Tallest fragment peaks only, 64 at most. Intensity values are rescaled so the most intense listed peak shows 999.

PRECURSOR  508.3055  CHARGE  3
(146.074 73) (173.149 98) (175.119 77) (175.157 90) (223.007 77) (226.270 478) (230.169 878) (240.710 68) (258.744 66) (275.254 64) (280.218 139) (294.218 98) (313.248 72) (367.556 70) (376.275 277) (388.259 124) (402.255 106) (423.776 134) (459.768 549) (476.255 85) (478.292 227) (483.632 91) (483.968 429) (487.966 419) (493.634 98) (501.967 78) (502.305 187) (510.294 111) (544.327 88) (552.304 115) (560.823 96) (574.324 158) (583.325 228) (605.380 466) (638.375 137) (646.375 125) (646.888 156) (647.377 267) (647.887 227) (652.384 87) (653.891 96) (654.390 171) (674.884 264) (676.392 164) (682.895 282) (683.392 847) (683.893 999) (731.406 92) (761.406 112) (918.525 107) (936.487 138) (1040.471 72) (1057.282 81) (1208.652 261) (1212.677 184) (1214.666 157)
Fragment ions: 230.169 tag ion; 294.218 b1^2; 376.275 y1; 402.255 b3^2; 459.768 b4^2; 502.305 precursor-H2O^3; 510.294 b5^2; 574.324 b6^2; 605.380 y3; 918.525 b4; 936.487 y6
Interpretation: [TMT6plex]-K[TMT6plex]SEDTQK[TMT6plex]
Confidence: 0.90
Modifications: a TMT 6/10/11-plex tag on the N-terminus, a TMT 6/10/11-plex tag on K1 and a TMT 6/10/11-plex tag on K7; Calculated monoisotopic mass: 1521.8971 Da; Mass error: -1.6 ppm; Intensity explained: 27%; Backbone bonds with an ion: 5 of 6; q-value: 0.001; Protein: Biorientation of chromosomes in cell division protein 1-like 1 (BOD1L1, Q8NFC6); Location: 351-357; Taxon: Homo sapiens

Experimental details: The sample material stems from Homo sapiens. Conditions of this sample: strain: SaOS-2; material: osteosarcoma cells; tmt mix: MST4 overexpression and empty vector control, three replicates each. Proteins were digested with trypsin. Fragmentation: HCD; instrument: Orbitrap Fusion.